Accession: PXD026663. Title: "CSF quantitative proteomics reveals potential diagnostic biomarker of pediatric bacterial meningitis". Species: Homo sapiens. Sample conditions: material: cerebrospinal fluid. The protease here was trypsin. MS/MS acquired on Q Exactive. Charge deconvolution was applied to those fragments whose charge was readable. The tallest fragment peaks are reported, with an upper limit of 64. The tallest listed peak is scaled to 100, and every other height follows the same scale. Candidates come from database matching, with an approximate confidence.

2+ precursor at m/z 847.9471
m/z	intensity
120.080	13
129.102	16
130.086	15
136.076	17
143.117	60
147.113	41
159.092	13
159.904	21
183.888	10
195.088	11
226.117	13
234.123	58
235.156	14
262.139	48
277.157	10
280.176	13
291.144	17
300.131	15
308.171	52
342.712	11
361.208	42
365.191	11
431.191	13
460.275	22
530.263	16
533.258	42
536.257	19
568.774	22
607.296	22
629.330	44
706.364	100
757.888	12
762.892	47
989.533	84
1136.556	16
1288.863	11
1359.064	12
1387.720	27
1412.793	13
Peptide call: [Carbamidomethyl]-IHGQNVPFDAVVVDK [tentative, 45%]; else IH[Carbamidomethyl]GQNVPFDAVVVDK [doubtful, 25%]; else none of these [doubtful, 30%]
Localization is not certain.
Peak assignments (best match):
  120.080 imm F
  129.102 y1-H2O
  130.086 y1-NH3
  143.117 a1
  147.113 y1
  195.088 int HG
  262.139 y2
  280.176 a2
  300.131 int GQN
  308.171 b2
  361.208 y3
  365.191 b3
  431.191 int PFDA
  460.275 y4
  530.263 int PFDAV
  533.258 b9++
  568.774 b10++
  607.296 b5
  629.330 int PFDAVV
  706.364 b6
  762.892 y14++
  989.533 y9
  1136.556 b10
  1387.720 y13